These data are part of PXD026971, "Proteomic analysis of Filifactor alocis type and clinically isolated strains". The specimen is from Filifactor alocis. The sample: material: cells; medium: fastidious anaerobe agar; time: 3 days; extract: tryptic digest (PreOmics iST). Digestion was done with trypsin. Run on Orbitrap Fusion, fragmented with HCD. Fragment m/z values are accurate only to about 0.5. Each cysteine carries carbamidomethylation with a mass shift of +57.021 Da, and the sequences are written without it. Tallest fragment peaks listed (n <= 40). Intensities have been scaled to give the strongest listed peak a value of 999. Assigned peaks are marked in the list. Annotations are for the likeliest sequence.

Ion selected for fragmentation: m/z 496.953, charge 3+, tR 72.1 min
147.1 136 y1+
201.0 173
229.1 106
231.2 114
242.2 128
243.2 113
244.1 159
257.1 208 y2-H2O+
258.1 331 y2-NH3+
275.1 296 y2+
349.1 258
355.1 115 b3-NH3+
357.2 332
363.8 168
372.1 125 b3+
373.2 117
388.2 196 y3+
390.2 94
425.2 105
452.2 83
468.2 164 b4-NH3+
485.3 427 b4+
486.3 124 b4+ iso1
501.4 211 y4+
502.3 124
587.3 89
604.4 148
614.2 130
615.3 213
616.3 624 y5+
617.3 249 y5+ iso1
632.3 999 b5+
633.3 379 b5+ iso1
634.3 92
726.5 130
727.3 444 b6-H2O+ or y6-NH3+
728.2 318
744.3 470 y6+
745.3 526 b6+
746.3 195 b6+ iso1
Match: KNELFIQDLIQK 0.99
Matched intensity: 66%
Bond coverage: 9 of 11
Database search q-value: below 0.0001
Residues the ladder does not order: K1-E3